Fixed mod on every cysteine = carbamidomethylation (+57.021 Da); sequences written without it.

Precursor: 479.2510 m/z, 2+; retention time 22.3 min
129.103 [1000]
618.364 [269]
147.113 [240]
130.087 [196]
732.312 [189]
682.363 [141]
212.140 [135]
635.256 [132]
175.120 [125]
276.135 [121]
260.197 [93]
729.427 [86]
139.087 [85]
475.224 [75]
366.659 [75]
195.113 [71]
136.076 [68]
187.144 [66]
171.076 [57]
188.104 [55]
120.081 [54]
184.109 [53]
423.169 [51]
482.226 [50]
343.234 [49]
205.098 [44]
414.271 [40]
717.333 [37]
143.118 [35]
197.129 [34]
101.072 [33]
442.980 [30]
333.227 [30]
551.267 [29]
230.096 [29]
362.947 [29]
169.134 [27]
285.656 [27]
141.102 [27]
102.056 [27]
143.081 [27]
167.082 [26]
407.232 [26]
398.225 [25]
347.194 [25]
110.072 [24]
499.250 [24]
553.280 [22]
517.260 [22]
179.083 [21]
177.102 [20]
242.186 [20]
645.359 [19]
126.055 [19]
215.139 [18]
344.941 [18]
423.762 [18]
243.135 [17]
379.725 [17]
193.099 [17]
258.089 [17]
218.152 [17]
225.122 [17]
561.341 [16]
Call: M[+15.9949]KGFAM[+15.9949]IK
Reliability: strong, 95%
Close rivals: none found
Chemical formula: C42H72N10O11S2
Monoisotopic mass: 956.4823 Da
Cleavages seen: 4 of 7
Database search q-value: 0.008
Order taken from the database: M1-K2, G3-A5
Explained peaks:
m/z 120.081: imm. F
m/z 129.103: y1-H2O+
m/z 130.087: y1-NH3+
m/z 147.113: y1+
m/z 212.140: b2-CH4SO+
m/z 242.186: y2-H2O+
m/z 260.197: y2+
m/z 276.135: b2+
m/z 343.234: y3-CH4SO+
m/z 407.232: y3+
m/z 414.271: y4-CH4SO+
m/z 551.267: b5+
m/z 561.341: y5-CH4SO+
m/z 618.364: y6-CH4SO+
m/z 682.363: y6+

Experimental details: Sample details: material: cell pellet. Peptides were produced with trypsin as the protease. MS used: Q Exactive.